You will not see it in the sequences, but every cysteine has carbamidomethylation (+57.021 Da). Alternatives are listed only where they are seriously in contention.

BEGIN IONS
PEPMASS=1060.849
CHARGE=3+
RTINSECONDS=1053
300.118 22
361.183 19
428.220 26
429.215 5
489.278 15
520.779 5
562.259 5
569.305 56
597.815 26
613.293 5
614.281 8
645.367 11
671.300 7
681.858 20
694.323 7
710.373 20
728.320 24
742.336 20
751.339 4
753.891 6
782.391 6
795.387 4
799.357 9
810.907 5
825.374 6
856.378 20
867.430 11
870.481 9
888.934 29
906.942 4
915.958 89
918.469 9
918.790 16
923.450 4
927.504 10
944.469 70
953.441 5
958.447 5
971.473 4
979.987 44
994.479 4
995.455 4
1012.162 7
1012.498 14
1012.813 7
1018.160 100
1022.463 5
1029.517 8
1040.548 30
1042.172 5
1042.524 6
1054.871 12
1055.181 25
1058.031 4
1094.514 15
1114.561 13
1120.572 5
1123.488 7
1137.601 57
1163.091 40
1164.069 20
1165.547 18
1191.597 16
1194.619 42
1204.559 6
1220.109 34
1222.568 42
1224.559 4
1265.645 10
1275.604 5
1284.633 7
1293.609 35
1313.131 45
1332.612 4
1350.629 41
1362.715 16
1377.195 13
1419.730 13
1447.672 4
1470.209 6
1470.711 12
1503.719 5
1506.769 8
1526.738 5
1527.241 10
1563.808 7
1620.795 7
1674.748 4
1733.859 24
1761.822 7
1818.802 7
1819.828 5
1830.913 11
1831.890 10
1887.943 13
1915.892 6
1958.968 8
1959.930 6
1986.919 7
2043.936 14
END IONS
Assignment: GAP(ox)GEKGEGGPP(ox)GVAGPP(ox)GGSGPAGPP(ox)GPQGVKGER (90%)
Modifications: oxidation on P3, oxidation on P12, oxidation on P18 and oxidation on P27 | Calculated monoisotopic mass: 3179.5232 Da | Matched intensity: 83% | Bond coverage: 31 of 35 | Source protein: Collagen alpha-1(III) chain (COL3A1, P02461) | Residues: 828-863 | Protein's organism: Homo sapiens | Precursor neutral mass: 3179.525 Da | Order not shown by the fragments: G1-A2, G4-E5, G31-V32, G34-E35
Fragment annotation: {"361.183": "y3+", "489.278": "y4+", "645.367": "y6+", "870.481": "y8+", "927.504": "y9+", "1040.548": "y10+", "520.779": "y10++", "1137.601": "y11+", "569.305": "y11++", "1194.619": "y12+", "597.815": "y12++", "1265.645": "y13+", "1362.715": "y14+", "681.858": "y14++", "1419.730": "y15+", "710.373": "y15++", "1506.769": "y16+", "753.891": "y16++", "1563.808": "y17+", "782.391": "y17++", "1620.795": "y18+", "810.907": "y18++", "1733.859": "y19+", "867.430": "y19++", "1830.913": "y20+", "915.958": "y20++", "1887.943": "y21+", "944.469": "y21++", "1958.968": "y22+", "979.987": "y22++", "1029.517": "y23++", "1058.031": "y24++", "1114.561": "y25++", "1163.091": "y26++", "1191.597": "y27++", "1220.109": "y28++", "1284.633": "y29++", "1313.131": "y30++", "1377.195": "y31++", "1470.209": "y33++", "1526.738": "y34++", "1018.160": "y34+++", "613.293": "b7+", "742.336": "b8+", "799.357": "b9+", "856.378": "b10+", "953.441": "b11+", "1123.488": "b13+", "562.259": "b13++", "1222.568": "b14+", "1293.609": "b15+", "1350.629": "b16+", "1447.672": "b17+", "1674.748": "b20+", "1761.822": "b21+", "1818.802": "b22+", "1915.892": "b23+", "958.447": "b23++", "1986.919": "b24+", "2043.936": "b25+", "1022.463": "b25++", "1204.559": "b29++", "1503.719": "b35++", "1120.572": "y11-NH3+", "906.942": "y20-H2O++", "971.473": "y22-NH3++", "1275.604": "b15-H2O+", "1332.612": "b16-H2O+", "1055.181": "prec-NH3+++", "300.118": "int. P(ox)GE", "614.281": "int. P(ox)GEKGE", "1470.711": "y33++ M+1", "1527.241": "y34++ M+1"}

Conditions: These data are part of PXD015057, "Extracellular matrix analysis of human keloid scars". Organism: Homo sapiens. The sample: material: dermis (de-epithelialized skin); extract: 4 M guanidine hydrochloride (integral ECM fraction). Digestion enzyme: trypsin. For these measurements the instrument was Q Exactive.